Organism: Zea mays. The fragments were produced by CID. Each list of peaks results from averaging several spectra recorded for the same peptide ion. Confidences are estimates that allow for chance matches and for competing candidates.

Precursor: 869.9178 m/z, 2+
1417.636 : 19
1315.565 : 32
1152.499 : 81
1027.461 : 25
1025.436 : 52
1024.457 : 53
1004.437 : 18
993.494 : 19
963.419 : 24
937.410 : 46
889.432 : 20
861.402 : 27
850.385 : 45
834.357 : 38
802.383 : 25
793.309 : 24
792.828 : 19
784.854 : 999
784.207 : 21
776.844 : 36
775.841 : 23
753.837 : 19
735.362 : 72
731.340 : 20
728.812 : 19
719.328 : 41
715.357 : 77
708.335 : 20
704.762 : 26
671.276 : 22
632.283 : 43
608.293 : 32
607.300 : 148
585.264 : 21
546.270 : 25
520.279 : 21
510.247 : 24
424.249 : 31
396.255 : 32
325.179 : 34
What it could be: {"AVPGVYQSSDQPTDFK": "99%"}
Modified residues: none; Chemical formula: C77H115N19O27; Matched intensity: 77%; Residues the ladder does not order: A1-V2, P3-G4, T13-K16
Fragment assignments:
ion	m/z
y14²⁺	784.854
y5	607.300
y10	1152.499
b7	715.357
y6	735.362
y9	1024.457
y8	937.410
y7	850.385
b4	325.179
y5 13C	608.293
a5	396.255
y11	1315.565
b5	424.249
prec-NH3²⁺	861.402
b8	802.383
y4	510.247
y14-H2O²⁺	775.841
b9	889.432
b10	1004.437